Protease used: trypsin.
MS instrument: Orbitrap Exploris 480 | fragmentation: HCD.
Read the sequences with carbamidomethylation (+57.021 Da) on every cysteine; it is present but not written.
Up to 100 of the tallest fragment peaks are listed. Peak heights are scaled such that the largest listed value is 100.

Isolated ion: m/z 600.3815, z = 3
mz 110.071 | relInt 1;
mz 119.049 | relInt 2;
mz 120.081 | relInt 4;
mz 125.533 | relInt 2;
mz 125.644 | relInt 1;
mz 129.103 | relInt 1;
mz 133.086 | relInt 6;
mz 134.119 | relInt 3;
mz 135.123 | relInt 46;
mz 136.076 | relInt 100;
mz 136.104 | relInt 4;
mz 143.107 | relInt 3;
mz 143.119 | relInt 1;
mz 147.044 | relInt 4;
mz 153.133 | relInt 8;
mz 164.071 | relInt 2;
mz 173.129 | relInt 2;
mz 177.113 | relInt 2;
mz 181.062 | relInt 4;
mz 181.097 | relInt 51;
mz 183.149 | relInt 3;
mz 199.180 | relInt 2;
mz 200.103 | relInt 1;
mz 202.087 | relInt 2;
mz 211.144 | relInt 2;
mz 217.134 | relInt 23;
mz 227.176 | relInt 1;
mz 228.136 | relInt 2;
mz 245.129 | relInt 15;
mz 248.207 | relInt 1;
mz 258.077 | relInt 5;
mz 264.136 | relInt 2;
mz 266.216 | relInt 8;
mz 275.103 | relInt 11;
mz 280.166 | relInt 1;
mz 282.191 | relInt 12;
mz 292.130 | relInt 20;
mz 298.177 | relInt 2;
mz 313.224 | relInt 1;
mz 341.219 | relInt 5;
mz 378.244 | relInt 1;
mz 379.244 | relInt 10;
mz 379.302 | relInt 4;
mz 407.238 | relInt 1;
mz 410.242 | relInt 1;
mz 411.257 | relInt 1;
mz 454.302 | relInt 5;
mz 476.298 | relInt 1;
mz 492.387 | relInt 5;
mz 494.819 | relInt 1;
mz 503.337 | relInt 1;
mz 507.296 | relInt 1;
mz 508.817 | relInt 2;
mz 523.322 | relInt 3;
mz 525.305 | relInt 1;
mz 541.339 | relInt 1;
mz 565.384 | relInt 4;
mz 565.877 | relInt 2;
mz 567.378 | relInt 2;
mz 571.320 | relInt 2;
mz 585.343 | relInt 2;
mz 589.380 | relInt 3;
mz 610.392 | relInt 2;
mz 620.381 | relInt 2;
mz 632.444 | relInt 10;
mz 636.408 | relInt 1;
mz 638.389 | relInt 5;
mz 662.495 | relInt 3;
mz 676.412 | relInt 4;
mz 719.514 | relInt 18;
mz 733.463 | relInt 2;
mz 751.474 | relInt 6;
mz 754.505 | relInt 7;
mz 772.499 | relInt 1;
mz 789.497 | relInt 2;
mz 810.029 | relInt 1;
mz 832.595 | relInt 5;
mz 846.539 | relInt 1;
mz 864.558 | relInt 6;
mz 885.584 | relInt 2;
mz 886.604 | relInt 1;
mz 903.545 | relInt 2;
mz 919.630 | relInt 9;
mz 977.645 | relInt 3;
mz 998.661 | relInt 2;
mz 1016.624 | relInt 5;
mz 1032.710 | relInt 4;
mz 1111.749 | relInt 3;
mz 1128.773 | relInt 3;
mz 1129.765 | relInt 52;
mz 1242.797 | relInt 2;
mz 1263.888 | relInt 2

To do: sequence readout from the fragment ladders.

The precursor is at m/z 600.3815, its charge is 3+, and its neutral mass is 1798.123 Da.

y ladder from the C-terminus, baseline water + proton = 19.018:
y1 153.133: +134.115 = K(+6.02)
y2 266.216: +113.083 = L/I
y3 379.302: +113.086 = L/I
y4 492.387: +113.085 = L/I
y6 662.495: +170.108 = tentatively A + V, or G + L/I, order unknown
y7 719.514: +57.019 = G
y8 832.595: +113.081 = L/I
y9 919.630: +87.035 = S
y10 1032.710: +113.080 = L/I
y11 1129.765: +97.055 = P
y12 1263.888: +134.123 = K(+6.02)
From the last y ion up to MH+: 535.24 = an unresolved gap

So far the sequence reads <535.24>K[Label:13C(6)]PLSLG<170.108>LLLK[Label:13C(6)], with masses in place of the unread parts. Each L may be isoleucine.

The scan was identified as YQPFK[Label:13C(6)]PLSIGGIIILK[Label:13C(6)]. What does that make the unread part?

535.24: YQPF, 535.243 by calculation
170.108: GI, 170.106 by calculation
The peptide's calculated mass is 1798.116 Da.

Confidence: very high, 99%
Explained peaks: 136.076 imm(Y); 1129.765 y11; 135.123 y1-H2O; 217.134 int(PF-CO); 292.130 b2; 719.514 y7; 245.129 int(PF); 282.191 int(FK[Label:13C(6)]); 275.103 b2-NH3; 379.244 int(PFK[Label:13C(6)]); 632.444 y12++; 919.630 y9; 266.216 y2; 153.133 y1; 754.505 y14++; 832.595 y8; 341.219 int(IGGI); 492.387 y4; 120.081 imm(F); 379.302 y3; 565.384 y11++; 1032.710 y10; 676.412 int(PFK[Label:13C(6)]PLS); 136.104 y1-NH3; 662.495 y6; 589.380 int(PFK[Label:13C(6)]PL); 1111.749 y11-H2O; 183.149 int(PL-CO); 264.136 a2; 1263.888 y12; 228.136 int(IGG); 298.177 int(PLS); 211.144 int(PL); 199.180 int(II-CO); 227.176 int(II); 476.298 int(PFK[Label:13C(6)]P); 525.305 int(PLSIGG); 810.029 y15-NH3++; 248.207 y2-H2O; 503.337 y14+++; 280.166 int(PLS-H2O)